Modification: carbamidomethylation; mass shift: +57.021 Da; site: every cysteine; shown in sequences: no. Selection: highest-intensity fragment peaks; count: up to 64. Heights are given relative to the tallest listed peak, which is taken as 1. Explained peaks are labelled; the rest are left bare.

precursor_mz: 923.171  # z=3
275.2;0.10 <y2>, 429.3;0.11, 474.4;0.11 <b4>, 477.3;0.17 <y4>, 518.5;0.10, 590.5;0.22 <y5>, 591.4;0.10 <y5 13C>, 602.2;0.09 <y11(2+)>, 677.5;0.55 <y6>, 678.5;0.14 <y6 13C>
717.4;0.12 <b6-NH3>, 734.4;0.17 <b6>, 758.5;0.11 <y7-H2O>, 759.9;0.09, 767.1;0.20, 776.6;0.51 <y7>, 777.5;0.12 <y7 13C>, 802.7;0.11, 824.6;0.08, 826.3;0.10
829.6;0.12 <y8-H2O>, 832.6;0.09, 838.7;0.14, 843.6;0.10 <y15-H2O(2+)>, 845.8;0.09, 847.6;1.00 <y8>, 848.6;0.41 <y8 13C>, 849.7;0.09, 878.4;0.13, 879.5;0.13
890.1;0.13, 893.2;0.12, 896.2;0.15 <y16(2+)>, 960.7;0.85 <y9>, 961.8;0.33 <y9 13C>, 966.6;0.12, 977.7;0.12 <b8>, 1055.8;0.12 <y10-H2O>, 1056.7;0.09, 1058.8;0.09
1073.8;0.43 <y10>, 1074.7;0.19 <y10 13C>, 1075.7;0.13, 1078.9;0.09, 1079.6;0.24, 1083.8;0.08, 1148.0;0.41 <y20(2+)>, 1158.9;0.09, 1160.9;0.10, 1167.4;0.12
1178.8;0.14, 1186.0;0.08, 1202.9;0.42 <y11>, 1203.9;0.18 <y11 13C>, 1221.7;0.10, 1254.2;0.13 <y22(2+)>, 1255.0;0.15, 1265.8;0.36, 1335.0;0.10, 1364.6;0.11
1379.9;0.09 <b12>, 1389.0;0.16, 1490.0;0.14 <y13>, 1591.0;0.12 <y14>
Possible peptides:
- LM[Oxidation]NVFLKDSITTWEILAVSLSDKK: 99%
Modifications: oxidation on M2
Elemental formula: C126H207N29O38S
Monoisotopic mass: 2766.4878 Da
Share of listed intensity explained: 66%
Bond coverage: 16 of 23
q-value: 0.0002
Measured neutral mass: 2766.491 Da
Residues whose order the peaks leave open: L1-M2, N3-V4, F5-L6, K7-D8, S9-I10, S21-D22

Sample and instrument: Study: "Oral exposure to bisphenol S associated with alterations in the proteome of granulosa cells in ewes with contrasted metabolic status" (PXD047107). Species of origin: Ovis aries. Granulosa cells lysed in SDS buffer; 50 µg protein run on SDS-PAGE, cut into 4 strips, in-gel reduced, alkylated, trypsin digested, C18 cleaned; nanoLC (C18, 90 min gradient) on LTQ Orbitrap Velos Pro, positive DDA top-20 CID. The enzyme used for digestion was trypsin. Mass spectrometer used: LTQ Orbitrap Velos. Expect fragment mass errors of up to 0.5 m/z.